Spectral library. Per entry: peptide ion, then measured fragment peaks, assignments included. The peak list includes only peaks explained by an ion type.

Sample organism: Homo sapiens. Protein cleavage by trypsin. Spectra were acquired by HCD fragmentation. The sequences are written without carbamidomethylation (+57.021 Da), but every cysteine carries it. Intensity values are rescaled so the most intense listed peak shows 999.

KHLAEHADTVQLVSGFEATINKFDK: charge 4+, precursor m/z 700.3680
101.072,148(Imm-Q) 102.056,211(Imm-E) 110.072,151(Imm-H) 120.081,999(Imm-F) 129.103,631(y1-18)
130.086,121(y1-17) 147.113,278(y1) 262.140,97(y2) 451.727,119(b8^2) 502.252,185(b9^2)
542.781,132(b10-18^2) 615.815,557(b11^2) 672.357,352(b12^2) 678.844,187(y12^2) 721.891,171(b13^2)
728.376,132(y13^2) 764.430,130(y6) 784.916,151(y14^2) 840.439,96(y15-17^2) 865.479,195(y7)
936.515,297(y8) 1065.564,176(y9) 1102.563,122(b10) 1269.644,107(y11) 1356.682,217(y12)
Confidence in the match: very high, 99%

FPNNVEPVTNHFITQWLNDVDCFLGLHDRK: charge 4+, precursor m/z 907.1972
101.072,114(Imm-Q) 110.072,649(Imm-H) 120.081,999(Imm-F) 129.103,245(y1-18) 130.086,77(y1-17)
133.043,91(Imm-C(cam)) 147.113,81(y1) 159.092,461(Imm-W) 169.134,86(internal PV-28) 173.129,177(internal VT-28)
197.129,109(internal PV) 201.124,209(internal VT) 212.103,261(internal PN) 217.133,192(a2) 228.135,81(internal LN)
229.094,188(internal NN) 230.077,124(internal ND) 230.113,101(internal TQ) 233.165,91(internal FI-28) 245.128,133(b2)
261.160,74(internal FI) 303.214,271(y2) 326.145,236(internal PNN) 328.163,107(internal NNV) 343.163,95(internal NVE)
418.240,137(y3) 425.214,164(internal PNNV) 456.186,115(b4-17) 473.215,97(b4) 544.292,107(a5)
554.261,117(internal PNNVE) 572.281,140(b5) 573.295,128(y9^2) 625.301,136(b11^2) 668.385,88(y5)
680.342,93(y11^2) 684.298,75(b6-17) 696.345,90(internal PVTNHF) 701.320,124(b6) 725.407,509(y6)
755.384,97(b13^2) 838.492,253(y7) 944.462,73(y15^2) 985.564,137(y8) 1112.549,103(b10)
1145.590,254(y9) 1260.614,221(y10)
Confidence in the match: very high, 99%

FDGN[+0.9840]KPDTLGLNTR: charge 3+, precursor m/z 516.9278
120.081,999(Imm-F) 143.118,30(internal LG-28) 158.093,15(y1-17) 171.112,21(internal LG) 175.119,85(y1)
213.087,20(internal PD) 235.107,144(a2) 244.129,85(internal N[+0.9840]K) 263.103,93(b2) 276.166,18(y2)
301.152,39(internal GN[+0.9840]K) 314.137,22(internal PDT) 373.181,19(y3-17) 390.211,66(y3) 416.178,22(internal DGN[+0.9840]K)
493.768,30(y9^2) 503.296,35(y4) 557.815,46(y10^2) 560.316,285(y5) 615.323,12(y11^2)
634.839,26(y12-18^2) 643.839,92(y12^2) 673.401,50(y6) 692.349,39(y13-18^2) 701.353,129(y13^2)
774.449,85(y7) 858.364,19(b8-18) 876.371,24(b8) 889.474,29(y8) 968.510,18(y9-18)
969.498,18(y9-17) 986.527,501(y9)
Confidence in the match: very high, 99%

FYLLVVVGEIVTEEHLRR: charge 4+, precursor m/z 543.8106
102.056,115(Imm-E) 110.072,223(Imm-H) 120.081,495(Imm-F) 129.102,230(internal VG-28) 136.076,427(Imm-Y)
157.097,97(internal VG) 159.076,83(internal GE-28) 171.149,148(internal VV-28) 175.119,498(y1) 185.165,285(internal LV-28)
187.071,185(internal GE) 199.144,116(internal VV) 199.180,140(internal LL-28) 201.123,78(internal VT) 213.160,221(internal LV)
227.175,172(internal LL) 249.160,83(internal YL-28) 277.155,125(internal YL) 283.144,446(a2) 286.138,140(internal VGE)
291.185,94(y4^2) 300.155,218(internal GEI) 311.139,514(b2) 326.244,88(internal LLV) 355.707,151(y5^2)
390.236,141(internal YLL) 424.223,588(b3) 462.237,111(y7-17^2) 470.751,368(y7^2) 489.305,71(internal YLLV)
509.311,77(a4) 511.775,97(y8-17^2) 520.286,551(y8^2) 537.307,235(b4) 564.334,111(y4-17)
576.827,461(y9^2) 581.360,97(y4) 608.378,93(a5) 636.377,174(b5) 641.348,188(y10^2)
660.856,122(y11-18^2) 669.859,999(y11^2) 693.379,98(y5-17) 719.393,495(y12^2) 768.924,118(y13^2)
822.420,125(y6-17) 923.467,158(y7-17) 940.492,73(y7) 1022.542,124(y8-17)
Confidence in the match: very high, 99%